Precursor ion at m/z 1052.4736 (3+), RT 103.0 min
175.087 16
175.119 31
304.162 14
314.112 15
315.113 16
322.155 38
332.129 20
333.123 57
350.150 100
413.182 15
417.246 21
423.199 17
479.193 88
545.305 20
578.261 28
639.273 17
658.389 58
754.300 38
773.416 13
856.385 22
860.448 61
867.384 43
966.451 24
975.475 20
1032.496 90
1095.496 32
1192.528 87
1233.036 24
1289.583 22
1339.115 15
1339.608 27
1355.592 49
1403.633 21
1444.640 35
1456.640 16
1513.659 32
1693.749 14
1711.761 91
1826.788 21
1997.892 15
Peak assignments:
175.119	y1 +R
304.162	y2 +E
417.246	y3 +L
545.305	y4 +Q
658.389	y5 +L
773.416	y6 +D
860.448	y7 +S
975.475	y8 +D
1032.496	y9 +G
1192.528	y10 +C(+57.02)
1355.592	y11 +Y
1456.640	y12 +T
1513.659	y13 +G
1711.761	y15 +PT
856.385	y15^2
1826.788	y16 +D
1233.036	y22^2
1289.583	y23^2 +I
1339.115	y24^2 +V
1403.633	y25^2 +E
350.150	b2 +FW(+15.99)
479.193	b3 +E
578.261	b4 +V
1444.640	b12
1693.749	y15-H2O
322.155	a2
423.199	int. HGID
1339.608	y24^2+i
Best match: FW(+15.99)EVISDEHGIDPTGTYC(+57.02)GDSDLQLER
Reliability: leaning, 75%

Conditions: The proteins underwent trypsin digestion. The data come from Q Exactive.